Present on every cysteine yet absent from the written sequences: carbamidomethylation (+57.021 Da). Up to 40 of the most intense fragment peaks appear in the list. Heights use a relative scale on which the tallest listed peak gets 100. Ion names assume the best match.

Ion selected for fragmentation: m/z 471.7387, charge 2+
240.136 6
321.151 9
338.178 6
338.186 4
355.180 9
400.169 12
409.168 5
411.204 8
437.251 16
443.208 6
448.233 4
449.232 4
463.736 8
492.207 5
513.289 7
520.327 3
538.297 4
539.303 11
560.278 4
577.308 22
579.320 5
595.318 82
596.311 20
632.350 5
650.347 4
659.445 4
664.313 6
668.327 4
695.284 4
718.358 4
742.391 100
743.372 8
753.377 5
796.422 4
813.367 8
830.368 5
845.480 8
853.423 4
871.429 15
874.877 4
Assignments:
  338.186 y2 +YR
  437.251 y3 +V
  538.297 y4 +T
  595.318 y5 +G
  742.391 y6 +F
  871.429 y7 +E
  321.151 y2-17
  577.308 y5-18
  853.423 y7-18
Putative peptide: AEFGTVYR
Match probability: 0.99
Next best: none found
Modified residues: none
Bonds covered: 6 of 7
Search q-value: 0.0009
Taxon: Flavobacterium johnsoniae
Order not shown by the fragments: Y7-R8

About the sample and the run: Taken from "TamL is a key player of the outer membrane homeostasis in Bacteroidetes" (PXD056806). The biological source of the sample is Flavobacterium johnsoniae. Recorded for this sample: medium: CYE medium. Peptides were generated by digestion with trypsin. Spectra were acquired on timsTOF Pro.